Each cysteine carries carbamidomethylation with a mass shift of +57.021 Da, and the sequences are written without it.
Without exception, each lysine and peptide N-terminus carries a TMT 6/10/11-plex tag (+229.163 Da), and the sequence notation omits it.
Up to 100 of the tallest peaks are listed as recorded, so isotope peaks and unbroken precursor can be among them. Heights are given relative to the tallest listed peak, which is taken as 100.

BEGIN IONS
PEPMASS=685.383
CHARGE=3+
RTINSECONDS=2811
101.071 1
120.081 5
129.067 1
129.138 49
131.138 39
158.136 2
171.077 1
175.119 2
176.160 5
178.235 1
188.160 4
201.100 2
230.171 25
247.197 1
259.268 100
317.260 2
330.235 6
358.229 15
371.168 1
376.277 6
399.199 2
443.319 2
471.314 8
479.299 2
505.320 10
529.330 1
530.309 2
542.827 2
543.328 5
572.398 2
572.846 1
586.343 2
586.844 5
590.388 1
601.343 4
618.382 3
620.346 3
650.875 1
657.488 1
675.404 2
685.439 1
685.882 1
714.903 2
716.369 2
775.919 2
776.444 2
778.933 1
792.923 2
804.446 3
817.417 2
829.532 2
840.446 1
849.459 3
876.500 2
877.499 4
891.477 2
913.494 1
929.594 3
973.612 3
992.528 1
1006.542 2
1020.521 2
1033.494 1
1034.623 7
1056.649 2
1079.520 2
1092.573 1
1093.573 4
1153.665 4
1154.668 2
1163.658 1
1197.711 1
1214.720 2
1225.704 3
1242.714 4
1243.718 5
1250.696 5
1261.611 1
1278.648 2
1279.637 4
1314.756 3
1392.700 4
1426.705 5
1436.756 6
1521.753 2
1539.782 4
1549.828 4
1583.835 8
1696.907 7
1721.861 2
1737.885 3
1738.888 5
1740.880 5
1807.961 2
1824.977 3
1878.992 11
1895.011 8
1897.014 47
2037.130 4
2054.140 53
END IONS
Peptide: QLFGESEGKDEK
Confidence: firm
Modifications: only the fixed ones
Calculated monoisotopic mass: 2053.1300 Da
Share of listed intensity explained: 45%
Bond coverage: 10 of 11
Species: Bacillus subtilis
Assigned peaks: 376.277 y1, 505.320 y2, 620.346 y3, 1034.623 y5, 1163.658 y6, 1250.696 y7, 1436.756 y9, 1583.835 y10, 1696.907 y11, 358.229 b1, 471.314 b2, 618.382 b3, 675.404 b4, 804.446 b5, 891.477 b6, 1020.521 b7, 1549.828 b10, 840.446 y11-NH3²⁺, 330.235 a1, 443.319 a2, 590.388 a3, 992.528 a7, 2054.140 prec, 101.071 imm Q, 120.081 imm F, 230.171 tag ion, 129.138 reporter ion, 131.138 reporter ion
Probable second peptide in the scan: KQNQQSAGQQGQFGTEFASETDAQQVR, charge 5, m/z 686.15; its peaks: 175.119 y1, 530.309 y4, 601.343 y5, 716.369 y6, 817.417 y7, 829.532 b3, 1033.494 y9, 1243.718 b7

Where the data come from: The sample was sourced from Bacillus subtilis PY79. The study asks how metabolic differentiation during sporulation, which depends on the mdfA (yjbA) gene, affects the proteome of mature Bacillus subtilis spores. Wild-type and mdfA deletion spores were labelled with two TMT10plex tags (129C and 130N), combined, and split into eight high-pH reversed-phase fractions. Sample conditions: strain: PY79; material: mature spores; extract: high pH reversed-phase peptide fraction; fraction: 3. The enzyme used for digestion was trypsin. Instrument: Orbitrap Fusion.